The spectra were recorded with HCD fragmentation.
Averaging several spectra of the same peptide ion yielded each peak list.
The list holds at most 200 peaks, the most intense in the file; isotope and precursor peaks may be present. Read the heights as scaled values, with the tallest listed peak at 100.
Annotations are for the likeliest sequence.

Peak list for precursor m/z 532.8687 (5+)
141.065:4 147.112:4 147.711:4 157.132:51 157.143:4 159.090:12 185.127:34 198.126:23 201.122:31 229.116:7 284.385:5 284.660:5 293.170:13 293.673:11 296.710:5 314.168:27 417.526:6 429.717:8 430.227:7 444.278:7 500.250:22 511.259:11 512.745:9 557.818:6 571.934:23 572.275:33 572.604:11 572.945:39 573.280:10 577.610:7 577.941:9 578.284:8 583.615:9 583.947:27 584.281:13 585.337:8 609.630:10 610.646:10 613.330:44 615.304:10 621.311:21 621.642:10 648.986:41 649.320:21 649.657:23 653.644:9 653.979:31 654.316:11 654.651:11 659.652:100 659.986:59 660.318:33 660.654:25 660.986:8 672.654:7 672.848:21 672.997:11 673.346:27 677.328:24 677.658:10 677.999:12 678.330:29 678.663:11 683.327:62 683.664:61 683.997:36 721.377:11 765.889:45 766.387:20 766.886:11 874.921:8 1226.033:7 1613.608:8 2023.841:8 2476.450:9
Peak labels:
- y(1), 147.11
- a(2), 157.13
- immonium W, 159.09
- b(2), 185.13
- internal SL, 201.12
- internal DI, 229.12
- b(3), 314.17
- y(7)^2, 429.72
- y(4), 444.28
- b(4), 500.25
- y(13)^3, 583.62
- a(5), 585.34
- b(5), 613.33
- y(14)^3, 621.31
- y(14)^3 13C, 621.64
- y(15)^3, 659.65
- y(15)^3 13C, 659.99
- y(15)^3 13C2, 660.32
- y(15)^3 13C3, 660.65
- y(16)^3, 683.33
- y(16)^3 13C, 683.66
- y(16)^3 13C2, 684.00
- y(6), 721.38
- y(13)^2, 874.92
Hits: {"ALEWLADIWWDDK[+15.9949]K[+15.9949]HYNPSLK": "99%"}
Mods: oxidation on K13 and oxidation on K14 | Chemical formula: C125H178N30O35 | Monoisotopic mass: 2659.3071 Da | Backbone bonds with an ion: 11 of 20 | Order not fixed by the main ion series: A1-L2, W9-K14, Y16-N17, P18-L20